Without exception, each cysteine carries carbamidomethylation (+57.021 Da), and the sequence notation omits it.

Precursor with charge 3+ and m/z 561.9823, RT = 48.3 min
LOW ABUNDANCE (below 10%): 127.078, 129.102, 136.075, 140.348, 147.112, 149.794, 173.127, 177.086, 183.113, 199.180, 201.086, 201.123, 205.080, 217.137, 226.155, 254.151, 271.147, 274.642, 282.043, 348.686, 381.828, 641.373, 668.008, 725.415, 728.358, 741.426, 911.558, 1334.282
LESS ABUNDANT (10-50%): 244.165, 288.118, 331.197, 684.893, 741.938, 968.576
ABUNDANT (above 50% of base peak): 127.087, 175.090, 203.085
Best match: AMLSAELGPEKLLSPK
Est. probability: 99%
PTMs: none; Chemical formula: C75H130N18O23S; Precursor error: -1.6 ppm; Share of listed intensity explained: 58%; Source protein: Ras and Rab interactor 1 (RIN1, Q13671); Location: 411-426; Taxon: Homo sapiens; Observed mass: 1682.925 Da; Order taken from the database: A1-M2, A5-L7, P9-L13
Peak annotations: 147.112 -> y1, 244.165 -> y2, 331.197 -> y3, 911.558 -> y8, 968.576 -> y9, 641.373 -> y12²⁺, 684.893 -> y13²⁺, 741.426 -> y14²⁺, 203.085 -> b2, 129.102 -> y1-H2O, 226.155 -> y2-H2O, 175.090 -> a2, 173.127 -> internal-LS-CO, 183.113 -> internal-LS-H2O, 201.086 -> internal-AE, 201.123 -> internal-LS, 288.118 -> internal-SAE

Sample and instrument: Sample organism: Homo sapiens. enzyme=trypsin. Fragmentation type: HCD.